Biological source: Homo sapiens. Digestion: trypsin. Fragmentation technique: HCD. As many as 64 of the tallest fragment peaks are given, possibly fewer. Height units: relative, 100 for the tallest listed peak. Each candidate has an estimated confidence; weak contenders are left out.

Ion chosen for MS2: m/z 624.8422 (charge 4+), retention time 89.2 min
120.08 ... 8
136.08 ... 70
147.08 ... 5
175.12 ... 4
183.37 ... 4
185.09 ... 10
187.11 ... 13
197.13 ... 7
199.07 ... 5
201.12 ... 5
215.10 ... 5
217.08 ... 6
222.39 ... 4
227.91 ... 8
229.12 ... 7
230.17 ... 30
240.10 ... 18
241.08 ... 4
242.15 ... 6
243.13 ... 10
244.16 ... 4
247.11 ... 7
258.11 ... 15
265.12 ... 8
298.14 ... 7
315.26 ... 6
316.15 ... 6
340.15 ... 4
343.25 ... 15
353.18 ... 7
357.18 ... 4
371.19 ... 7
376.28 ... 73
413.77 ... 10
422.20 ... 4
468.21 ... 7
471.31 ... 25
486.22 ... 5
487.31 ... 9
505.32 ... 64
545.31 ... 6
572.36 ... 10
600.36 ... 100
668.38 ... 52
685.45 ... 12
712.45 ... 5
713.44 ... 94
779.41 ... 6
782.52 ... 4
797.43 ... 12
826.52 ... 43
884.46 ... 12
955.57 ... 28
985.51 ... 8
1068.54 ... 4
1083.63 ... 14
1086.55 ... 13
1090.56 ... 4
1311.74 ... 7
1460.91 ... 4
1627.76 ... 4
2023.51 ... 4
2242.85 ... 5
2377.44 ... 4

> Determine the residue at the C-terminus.
Lysine, symbol K.

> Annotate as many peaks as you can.
376.28,y1
505.32,y2
668.38,y3
797.43,y4
884.46,y5
985.51,y6
1086.55,y7
343.25,b1
471.31,b2
600.36,b3
713.44,b4
826.52,b5
955.57,b6
1083.63,b7
1311.74,b9
487.31,y2-H2O
244.16,y2-H2O 2+
779.41,y4-H2O
1068.54,y7-H2O
315.26,a1
572.36,a3
685.45,a4
187.11,internal DV-CO
199.07,internal SE-H2O
201.12,internal VT
215.10,internal DV
217.08,internal SE
229.12,internal LD
240.10,internal QE-H2O
242.15,internal QL
243.13,internal EI
258.11,internal QE
298.14,internal DVT-H2O
316.15,internal DVT
353.18,internal QEI-H2O
357.18,internal QLD
371.19,internal QEI
486.22,internal EQLD
136.08,immonium Y
230.17,cleaved tag

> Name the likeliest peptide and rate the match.
- [TMT6plex]-IQEIIEQLDVTTSEYEK[TMT6plex] | 0.99